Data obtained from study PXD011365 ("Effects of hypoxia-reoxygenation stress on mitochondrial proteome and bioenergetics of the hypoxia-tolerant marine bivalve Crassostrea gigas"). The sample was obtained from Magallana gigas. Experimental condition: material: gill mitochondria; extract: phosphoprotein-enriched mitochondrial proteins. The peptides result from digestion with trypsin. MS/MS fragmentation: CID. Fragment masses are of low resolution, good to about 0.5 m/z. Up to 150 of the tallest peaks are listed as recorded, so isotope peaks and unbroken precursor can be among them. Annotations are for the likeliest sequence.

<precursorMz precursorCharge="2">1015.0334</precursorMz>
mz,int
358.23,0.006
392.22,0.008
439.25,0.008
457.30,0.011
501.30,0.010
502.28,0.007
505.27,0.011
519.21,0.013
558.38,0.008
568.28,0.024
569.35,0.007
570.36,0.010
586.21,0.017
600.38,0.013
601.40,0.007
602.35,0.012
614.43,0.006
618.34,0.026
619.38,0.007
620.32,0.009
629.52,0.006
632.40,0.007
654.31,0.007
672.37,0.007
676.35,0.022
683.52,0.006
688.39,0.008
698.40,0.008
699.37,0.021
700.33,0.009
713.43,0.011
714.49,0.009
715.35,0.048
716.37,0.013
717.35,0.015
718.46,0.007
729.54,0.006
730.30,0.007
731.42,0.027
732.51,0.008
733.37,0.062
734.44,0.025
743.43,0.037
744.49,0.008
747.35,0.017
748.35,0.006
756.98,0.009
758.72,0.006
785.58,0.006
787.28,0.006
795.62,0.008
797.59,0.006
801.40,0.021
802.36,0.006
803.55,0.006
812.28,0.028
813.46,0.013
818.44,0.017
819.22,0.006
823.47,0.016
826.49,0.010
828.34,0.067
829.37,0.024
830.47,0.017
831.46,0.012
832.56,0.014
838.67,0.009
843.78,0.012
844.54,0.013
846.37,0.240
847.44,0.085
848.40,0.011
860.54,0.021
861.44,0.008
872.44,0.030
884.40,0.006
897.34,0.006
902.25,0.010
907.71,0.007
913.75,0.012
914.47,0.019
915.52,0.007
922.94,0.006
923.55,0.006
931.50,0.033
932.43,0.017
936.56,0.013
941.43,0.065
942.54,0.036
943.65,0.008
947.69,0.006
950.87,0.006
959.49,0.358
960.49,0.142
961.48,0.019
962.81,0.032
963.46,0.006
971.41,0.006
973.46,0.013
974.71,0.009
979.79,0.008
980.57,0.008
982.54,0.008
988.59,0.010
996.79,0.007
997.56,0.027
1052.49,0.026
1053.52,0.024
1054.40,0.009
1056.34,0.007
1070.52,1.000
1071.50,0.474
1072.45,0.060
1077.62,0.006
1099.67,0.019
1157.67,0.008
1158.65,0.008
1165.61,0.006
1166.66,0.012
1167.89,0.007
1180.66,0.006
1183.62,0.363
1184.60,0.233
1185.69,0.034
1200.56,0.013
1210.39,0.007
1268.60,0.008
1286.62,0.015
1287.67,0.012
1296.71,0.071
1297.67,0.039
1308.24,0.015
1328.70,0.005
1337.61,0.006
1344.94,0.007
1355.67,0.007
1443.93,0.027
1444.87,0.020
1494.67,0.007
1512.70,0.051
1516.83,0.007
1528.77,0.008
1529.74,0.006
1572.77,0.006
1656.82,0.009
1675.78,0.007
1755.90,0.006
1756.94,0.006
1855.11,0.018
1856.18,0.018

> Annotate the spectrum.
568.28 is b5-H2O; 569.35 is b5-H2O M+1; 715.35 is b6-H2O; 716.37 is b6-H2O M+1; 733.37 is b6; 734.44 is b6 M+1; 743.43 is y6; 744.49 is y6 M+1; 828.34 is b7-H2O; 846.37 is b7; 847.44 is b7 M+1; 872.44 is y7; 931.50 is a8; 959.49 is b8; 960.49 is b8 M+1; 1052.49 is y9-H2O; 1070.52 is y9; 1071.50 is y9 M+1; 1183.62 is y10; 1184.60 is y10 M+1; 1296.71 is y11; 1297.67 is y11 M+1; 1443.93 is y12; 1444.87 is y12 M+1

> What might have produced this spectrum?
EVLDEFILPTENQQVVR
Confidence in the match: 99%

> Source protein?
Probable RNA-binding protein EIF1AD (CGI_10019586, K1PS57), residues 13 to 29.

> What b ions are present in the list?
b6, b7 and b8.

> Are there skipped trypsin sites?
Count: 0.

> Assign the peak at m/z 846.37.
Peak at m/z 846.37, assigned b7: the first 7 residues (EVLDEFI), charge 1+.